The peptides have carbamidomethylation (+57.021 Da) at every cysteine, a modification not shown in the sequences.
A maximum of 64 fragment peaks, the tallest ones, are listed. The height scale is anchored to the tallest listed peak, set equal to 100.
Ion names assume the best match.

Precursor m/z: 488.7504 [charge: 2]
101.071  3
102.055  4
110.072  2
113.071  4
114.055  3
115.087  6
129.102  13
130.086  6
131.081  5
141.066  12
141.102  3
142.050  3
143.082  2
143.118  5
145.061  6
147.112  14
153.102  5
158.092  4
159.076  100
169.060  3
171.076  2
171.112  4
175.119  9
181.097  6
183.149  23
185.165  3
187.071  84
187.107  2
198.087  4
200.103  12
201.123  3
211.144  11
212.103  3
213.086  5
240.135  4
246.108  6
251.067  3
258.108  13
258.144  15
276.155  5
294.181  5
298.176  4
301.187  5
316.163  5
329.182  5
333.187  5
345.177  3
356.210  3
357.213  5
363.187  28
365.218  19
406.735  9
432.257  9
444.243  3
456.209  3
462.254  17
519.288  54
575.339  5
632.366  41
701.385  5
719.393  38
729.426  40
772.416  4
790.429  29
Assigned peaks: 147.112 is y1 | 276.155 is y2 | 363.187 is y3 | 462.254 is y4 | 575.339 is y5 | 632.366 is y6 | 719.393 is y7 | 790.429 is y8 | 187.071 is b2 | 258.108 is b3 | 129.102 is y1-H2O | 130.086 is y1-NH3 | 258.144 is y2-H2O | 345.177 is y3-H2O | 444.243 is y4-H2O | 701.385 is y7-H2O | 772.416 is y8-H2O | 169.060 is b2-H2O | 159.076 is a2 | 115.087 is internal AA-CO | 143.082 is internal AA | 143.118 is internal GL-CO | 145.061 is internal SG | 171.112 is internal GL | 187.107 is internal VS | 329.182 is internal ASGL | 357.213 is internal SGLV | 102.055 is immonium E
Best hit: DAASGLVSEK
Match probability: 99%
Other contenders: none in contention
Modified residues: none
Chemical formula: C40H69N11O17
Monoisotopic mass: 975.4873 Da
Bonds covered: 8 of 9
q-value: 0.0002
Source protein: Uncharacterized protein (D9Q98_004762, A0A9D4YXR7)
Residues: 403-412
Organism: Chlorella vulgaris
Measured neutral mass: 975.486 Da
Order taken from the database: D1-A2

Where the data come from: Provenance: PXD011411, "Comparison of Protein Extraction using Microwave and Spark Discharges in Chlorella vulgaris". The sample originates from Chlorella vulgaris. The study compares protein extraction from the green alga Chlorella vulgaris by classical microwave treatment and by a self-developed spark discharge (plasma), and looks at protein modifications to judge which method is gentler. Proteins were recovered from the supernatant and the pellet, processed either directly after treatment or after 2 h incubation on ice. Pellets bead-homogenised in TRIS/NaCl/TCEP buffer with CHAPS rinse; acetone precipitation, TCEP reduction, iodoacetamide alkylation, trypsin digestion, C18 stage-tip desalting; nano-LC reversed-phase C18 245 min gradient on Q Exactive, DDA Top10 HCD, label-free. Proteolysis: trypsin. These are HCD spectra acquired on Q Exactive.